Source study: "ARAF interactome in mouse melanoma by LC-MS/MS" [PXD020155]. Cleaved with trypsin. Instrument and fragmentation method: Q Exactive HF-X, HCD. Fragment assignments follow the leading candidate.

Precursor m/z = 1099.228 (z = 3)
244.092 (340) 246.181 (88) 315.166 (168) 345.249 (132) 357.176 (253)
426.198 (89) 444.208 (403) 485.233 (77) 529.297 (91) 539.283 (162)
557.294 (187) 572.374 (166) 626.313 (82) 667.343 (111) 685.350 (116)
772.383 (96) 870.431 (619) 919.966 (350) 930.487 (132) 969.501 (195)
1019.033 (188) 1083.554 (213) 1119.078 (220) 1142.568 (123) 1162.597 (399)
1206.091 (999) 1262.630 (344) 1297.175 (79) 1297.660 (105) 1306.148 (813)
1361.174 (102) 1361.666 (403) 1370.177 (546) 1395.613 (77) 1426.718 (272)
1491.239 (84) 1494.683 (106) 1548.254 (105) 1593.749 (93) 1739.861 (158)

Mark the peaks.
1206.091: y22++; 1306.148: y24++; 870.431: y15++; 1370.177: y25++; 444.208: b4; 1361.666: y25-NH3++; 1162.597: y21++; 919.966: y16++; 1262.630: y23++; 244.092: internal NE; 1426.718: y26++; 357.176: internal NEL; 1119.078: y20++; 1083.554: y19++; 969.501: y17++; 1019.033: y18++; 557.294: b5; 315.166: b3; 572.374: y5; 539.283: b5-H2O; 1739.861: y15; 930.487: y8; 345.249: y3; 1142.568: y10; 685.350: b6; 667.343: b6-H2O; 1297.660: y24-NH3++; 1548.254: y28++; 1361.174: y25-H2O++; 772.383: b7; 529.297: a5; 426.198: b4-H2O; 246.181: y2; 1491.239: y27++; 1297.175: y24-H2O++; 485.233: internal NELQ

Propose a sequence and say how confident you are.
TVNELQSLSSAEVVVPRDQTPDENDQVVVK (confidence 99%)

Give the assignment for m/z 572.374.
mz=572.374; ion=y5; description=the last 5 residues (QVVVK), charge 1+